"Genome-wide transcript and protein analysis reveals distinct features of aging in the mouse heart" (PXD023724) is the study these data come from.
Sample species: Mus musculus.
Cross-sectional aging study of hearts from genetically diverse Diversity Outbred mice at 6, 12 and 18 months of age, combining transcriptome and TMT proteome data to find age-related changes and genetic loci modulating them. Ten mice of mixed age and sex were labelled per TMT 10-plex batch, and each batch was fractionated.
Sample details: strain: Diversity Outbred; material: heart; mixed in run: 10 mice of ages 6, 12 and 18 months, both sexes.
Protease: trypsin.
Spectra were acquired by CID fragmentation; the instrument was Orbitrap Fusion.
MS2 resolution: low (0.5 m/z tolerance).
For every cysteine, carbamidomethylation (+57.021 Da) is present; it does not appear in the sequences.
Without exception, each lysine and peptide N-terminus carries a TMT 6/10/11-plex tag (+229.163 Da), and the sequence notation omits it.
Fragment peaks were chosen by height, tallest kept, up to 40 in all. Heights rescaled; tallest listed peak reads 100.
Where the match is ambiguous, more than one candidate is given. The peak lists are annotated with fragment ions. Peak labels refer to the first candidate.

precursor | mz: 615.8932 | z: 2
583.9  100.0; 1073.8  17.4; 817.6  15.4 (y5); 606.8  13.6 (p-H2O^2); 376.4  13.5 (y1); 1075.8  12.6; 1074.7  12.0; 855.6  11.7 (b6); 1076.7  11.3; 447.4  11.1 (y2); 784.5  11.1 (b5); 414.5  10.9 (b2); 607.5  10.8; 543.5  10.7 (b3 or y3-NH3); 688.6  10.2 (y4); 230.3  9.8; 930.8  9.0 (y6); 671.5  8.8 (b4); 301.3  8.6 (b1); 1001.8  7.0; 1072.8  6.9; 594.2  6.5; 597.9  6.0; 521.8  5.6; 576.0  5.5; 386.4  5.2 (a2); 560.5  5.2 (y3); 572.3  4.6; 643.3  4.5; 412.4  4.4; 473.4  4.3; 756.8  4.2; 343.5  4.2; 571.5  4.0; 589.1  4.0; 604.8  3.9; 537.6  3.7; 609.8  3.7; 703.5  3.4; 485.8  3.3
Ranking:
#1 AIEQLAK	tentative, 50%
#2 ALEQIAK	tentative, 50%
Leucine and isoleucine cannot be told apart here.